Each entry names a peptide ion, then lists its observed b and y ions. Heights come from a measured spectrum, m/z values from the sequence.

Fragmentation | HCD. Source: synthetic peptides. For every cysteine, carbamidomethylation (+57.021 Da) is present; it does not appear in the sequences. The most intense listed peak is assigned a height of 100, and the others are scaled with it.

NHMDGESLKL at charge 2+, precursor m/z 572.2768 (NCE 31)
132.102 7 y1
252.109 100 b2
260.197 49 y2
383.150 28 b3
460.313 12 y4
498.177 9 b4
515.255 6 y9 2+
555.198 9 b5

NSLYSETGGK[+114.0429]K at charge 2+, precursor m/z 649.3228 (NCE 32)
147.113 6 y1
202.082 29 b2
315.166 44 b3
389.251 7 y2
446.272 7 y3
478.230 3 b4
492.243 2 y8 2+
503.294 18 y4
548.785 2 y9 2+
604.341 31 y5
733.384 17 y6
820.416 83 y7
983.479 100 y8
1096.563 23 y9

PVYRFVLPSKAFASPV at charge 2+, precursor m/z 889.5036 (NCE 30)
197.128 5 b2
215.139 64 y2
302.171 19 y3
486.787 4 b8 2+
516.293 4 b4
520.277 2 y5
594.350 4 b10 2+
629.869 13 b11 2+
663.361 3 b5
703.403 10 b12 2+
719.409 2 y7
738.922 6 b13 2+
762.430 25 b6
782.438 19 b14 2+
830.964 6 b15 2+
875.514 100 b7
903.493 9 y9
972.567 2 b8
1016.578 3 y10
1059.599 10 b9
1187.693 10 b10
1258.731 8 b11
1405.799 3 b12
1476.836 10 b13
1563.868 10 b14

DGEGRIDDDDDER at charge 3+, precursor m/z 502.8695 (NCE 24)
173.056 17 b2
175.119 8 y1
302.098 9 b3
304.162 20 y2
372.170 4 b7 2+
419.188 15 y3
515.221 3 b5
534.215 17 y4
602.223 3 b11 2+
603.255 100 y10 2+
628.305 4 b6
649.242 8 y5
667.776 54 y11 2+
696.287 23 y12 2+
764.269 10 y6
858.359 4 b8
879.296 4 y7

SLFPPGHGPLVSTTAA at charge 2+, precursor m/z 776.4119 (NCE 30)
161.092 50 y2
201.123 100 b2
262.140 33 y3
348.192 27 b3
363.187 12 y4
445.245 37 b4
450.219 13 y5
502.272 24 b10 2+
549.288 23 y6
551.806 47 b11 2+
554.293 21 y12 2+
595.322 25 b12 2+
645.846 17 b13 2+
732.896 10 y15 2+
736.378 33 b7
793.399 16 b8
1003.536 38 b10
1102.604 74 b11
1107.579 69 y12
1189.636 30 b12
1204.632 60 y13
1290.684 17 b13

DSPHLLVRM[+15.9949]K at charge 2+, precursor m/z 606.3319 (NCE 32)
147.113 2 y1
203.066 4 b2
294.148 5 y2
300.119 2 b3
437.178 36 b4
450.249 12 y3
456.776 38 y7 2+
459.761 5 b8 2+
505.302 100 y8 2+
533.279 9 b9 2+
548.818 32 y9 2+
549.318 34 y4
550.262 23 b5
662.402 43 y5
762.414 5 b7
775.486 38 y6
912.545 14 y7
918.516 2 b8
1009.598 4 y8

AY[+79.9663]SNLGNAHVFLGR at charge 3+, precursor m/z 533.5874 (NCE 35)
175.119 20 y1
232.140 24 y2
315.074 77 b2
345.224 20 y3
364.714 27 y6 2+
400.232 5 y7 2+
402.106 10 b3
457.254 12 y8 2+
485.764 32 y9 2+
492.293 100 y4
516.149 10 b4
542.307 23 y10 2+
591.361 95 y5
599.328 8 y11 2+
629.233 4 b5
642.844 12 y12 2+
728.420 61 y6
799.457 35 y7
913.500 24 y8
970.522 64 y9
1083.606 9 y10

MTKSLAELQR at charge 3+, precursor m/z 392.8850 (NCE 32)
175.119 51 y1
208.634 5 y3 2+
233.095 7 b2
273.156 1 y4 2+
281.157 2 b5 2+
303.178 64 y2
361.190 3 b3
416.262 100 y3
448.222 7 b4
472.780 11 y8 2+
523.304 5 y9 2+
545.304 80 y4
561.307 5 b5
616.341 50 y5
632.344 6 b6
729.425 24 y6
761.386 3 b7
816.457 93 y7

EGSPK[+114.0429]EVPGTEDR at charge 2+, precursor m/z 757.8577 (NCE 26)
175.119 2 y1
290.146 3 y2
419.188 1 y3
577.258 3 y5
613.294 3 b5
621.310 100 y10 2+
664.826 17 y11 2+
674.310 75 y6
693.336 2 y12 2+
742.337 5 b6
773.379 14 y7
841.405 18 b7
902.421 13 y8
1144.559 2 y9
1241.612 3 y10

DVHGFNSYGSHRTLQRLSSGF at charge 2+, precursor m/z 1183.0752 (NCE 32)
352.162 14 b3
409.183 7 b4
556.251 5 b5
666.357 3 y6
670.294 5 b6
723.384 1 y13 2+
757.326 3 b7
794.416 2 y7
804.916 3 y14 2+
848.432 5 y15 2+
905.453 2 y16 2+
920.390 2 b8
928.451 10 b16 2+
977.411 2 b9
978.987 3 y17 2+
984.993 2 b17 2+
1007.498 7 y18 2+
1008.547 6 y9
1028.509 1 b18 2+
1064.443 2 b10
1076.028 9 y19 2+
1100.536 6 b20 2+
1125.562 100 y20 2+

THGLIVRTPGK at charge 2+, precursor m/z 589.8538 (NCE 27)
147.113 4 y1
239.114 87 b2
296.135 17 b3
301.187 11 y3
389.240 1 b7 2+
402.235 3 y4
409.219 19 b4
470.801 4 y9 2+
516.801 2 b10 2+
522.303 12 b5
539.330 32 y10 2+
558.336 8 y5
621.372 4 b6
657.404 22 y6
770.488 27 y7
777.473 3 b7
878.521 7 b8
883.572 12 y8
940.594 100 y9

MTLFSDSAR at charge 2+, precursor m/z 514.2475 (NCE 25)
233.095 44 b2
333.188 7 y3
341.661 2 y6 2+
346.180 13 b3
398.203 14 y7 2+
448.215 11 y4
448.727 5 y8 2+
493.248 3 b4
535.247 66 y5
682.315 100 y6
795.400 98 y7
896.447 36 y8

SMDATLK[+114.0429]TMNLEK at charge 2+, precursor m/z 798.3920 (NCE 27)
147.113 16 y1
219.080 20 b2
276.155 14 y2
334.107 62 b3
389.239 15 y3
405.144 15 b4
489.258 8 y7 2+
503.282 23 y4
506.192 18 b5
545.800 12 y8 2+
596.324 12 y9 2+
619.276 11 b6
631.842 17 y10 2+
634.323 25 y5
689.356 40 y11 2+
735.371 91 y6
754.876 6 y12 2+
861.413 25 b7
962.461 5 b8
977.508 100 y7
1090.593 63 y8
1191.640 62 y9
1262.677 22 y10
1320.629 7 b11
1377.704 32 y11
1449.671 5 b12

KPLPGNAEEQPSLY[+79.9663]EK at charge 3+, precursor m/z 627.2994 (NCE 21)
226.155 4 b2
276.155 2 y2
339.239 14 b3
339.700 3 b7 2+
404.222 8 b8 2+
408.681 72 y6 2+
468.743 18 b9 2+
472.710 8 y7 2+
519.185 6 y3
532.772 67 b10 2+
537.231 5 y8 2+
581.299 4 b11 2+
607.356 3 b6
624.815 1 b12 2+
632.269 5 y4
678.393 6 b7
681.357 2 b13 2+
719.301 8 y5
771.330 6 y13 2+
802.871 1 b14 2+
807.436 18 b8
816.354 100 y6
827.872 3 y14 2+
936.479 15 b9
944.412 2 y7
1064.537 29 b10
1073.455 3 y8